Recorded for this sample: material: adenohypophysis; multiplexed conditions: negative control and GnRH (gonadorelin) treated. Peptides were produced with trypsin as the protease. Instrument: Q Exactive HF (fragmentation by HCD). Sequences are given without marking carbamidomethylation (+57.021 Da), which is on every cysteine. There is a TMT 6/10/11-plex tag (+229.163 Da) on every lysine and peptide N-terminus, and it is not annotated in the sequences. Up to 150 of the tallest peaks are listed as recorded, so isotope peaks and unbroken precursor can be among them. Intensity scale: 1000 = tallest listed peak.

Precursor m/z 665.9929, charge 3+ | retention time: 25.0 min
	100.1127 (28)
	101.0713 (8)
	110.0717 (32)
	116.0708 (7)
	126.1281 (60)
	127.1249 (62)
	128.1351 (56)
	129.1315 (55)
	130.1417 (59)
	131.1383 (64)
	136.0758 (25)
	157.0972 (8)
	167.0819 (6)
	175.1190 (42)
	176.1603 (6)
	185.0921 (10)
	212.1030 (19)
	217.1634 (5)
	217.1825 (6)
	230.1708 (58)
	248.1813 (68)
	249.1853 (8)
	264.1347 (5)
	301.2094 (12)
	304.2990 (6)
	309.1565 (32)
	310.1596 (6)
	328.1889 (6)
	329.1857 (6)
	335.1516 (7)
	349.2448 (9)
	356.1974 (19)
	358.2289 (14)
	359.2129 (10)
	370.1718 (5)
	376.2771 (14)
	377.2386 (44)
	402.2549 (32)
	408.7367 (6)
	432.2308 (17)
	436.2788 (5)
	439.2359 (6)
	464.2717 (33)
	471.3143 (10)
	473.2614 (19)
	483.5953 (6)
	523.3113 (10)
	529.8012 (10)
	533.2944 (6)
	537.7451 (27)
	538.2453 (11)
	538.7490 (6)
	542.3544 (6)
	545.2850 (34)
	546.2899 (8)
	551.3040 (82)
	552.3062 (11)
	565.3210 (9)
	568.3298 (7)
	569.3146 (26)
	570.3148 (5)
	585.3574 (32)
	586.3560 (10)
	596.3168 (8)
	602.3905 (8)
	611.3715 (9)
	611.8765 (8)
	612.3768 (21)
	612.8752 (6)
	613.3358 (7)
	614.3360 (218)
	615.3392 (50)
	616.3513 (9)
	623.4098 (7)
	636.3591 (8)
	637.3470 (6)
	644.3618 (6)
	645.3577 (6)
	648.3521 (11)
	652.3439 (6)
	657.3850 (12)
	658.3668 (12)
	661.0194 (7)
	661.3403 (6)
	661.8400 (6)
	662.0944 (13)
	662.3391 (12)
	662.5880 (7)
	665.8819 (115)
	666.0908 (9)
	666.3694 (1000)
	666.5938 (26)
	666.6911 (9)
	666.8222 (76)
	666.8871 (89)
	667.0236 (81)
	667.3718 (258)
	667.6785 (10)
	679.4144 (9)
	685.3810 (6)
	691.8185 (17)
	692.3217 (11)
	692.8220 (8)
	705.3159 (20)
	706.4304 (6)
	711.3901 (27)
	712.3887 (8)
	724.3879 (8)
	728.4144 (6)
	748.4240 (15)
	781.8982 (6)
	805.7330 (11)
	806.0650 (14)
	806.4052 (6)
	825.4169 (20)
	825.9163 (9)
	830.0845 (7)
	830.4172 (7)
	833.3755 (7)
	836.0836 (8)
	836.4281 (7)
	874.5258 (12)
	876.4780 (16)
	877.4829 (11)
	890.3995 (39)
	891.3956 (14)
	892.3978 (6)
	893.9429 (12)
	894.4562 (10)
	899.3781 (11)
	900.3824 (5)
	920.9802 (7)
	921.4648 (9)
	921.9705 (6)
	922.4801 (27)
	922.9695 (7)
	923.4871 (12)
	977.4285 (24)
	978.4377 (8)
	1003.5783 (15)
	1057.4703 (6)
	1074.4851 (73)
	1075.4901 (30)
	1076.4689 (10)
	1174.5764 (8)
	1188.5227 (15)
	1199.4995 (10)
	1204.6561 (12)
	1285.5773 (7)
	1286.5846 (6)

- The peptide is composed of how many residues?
  It has 16 residues.

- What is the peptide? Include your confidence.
  ATPDPPNPSGQCPICR, probability 99%

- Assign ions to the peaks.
  b4 = 614.3360 | y9 = 1074.4851 | tag reporter = 131.1383 | tag reporter = 127.1249 | tag reporter = 126.1281 | tag reporter = 130.1417 | whole tag = 230.1708 | tag reporter = 128.1351 | tag reporter = 129.1315 | b4 iso1 = 615.3392 | y1 = 175.1190 | y7 = 890.3995 | y4 = 545.2850 | b2 = 402.2549 | internal PPN = 309.1565 | y9 iso1 = 1075.4901 | b5 = 711.3901 | y9²⁺ = 537.7451 | b7 = 922.4801 | y8 = 977.4285 | y5 = 705.3159 | y12²⁺ = 691.8185 | y10 = 1188.5227 | y7 iso1 = 891.3956 | b7 iso1 = 923.4871 | b1 = 301.2094 | y9²⁺ iso1 = 538.2453 | y12²⁺ iso1 = 692.3217 | a3 = 471.3143 | b5 iso1 = 712.3887 | y12²⁺ iso2 = 692.8220 | y8 iso1 = 978.4377 | b4-H2O = 596.3168 | y4 iso1 = 546.2899 | immonium Q = 101.0713 | y2 = 335.1516 | y11 = 1285.5773 | y6 = 833.3755 | y9²⁺ iso2 = 538.7490 | internal PPN iso1 = 310.1596 | y7 iso2 = 892.3978 | y11 iso1 = 1286.5846 | internal PSGQ = 370.1718

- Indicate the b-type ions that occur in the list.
  b1, b2, b4, b5 and b7.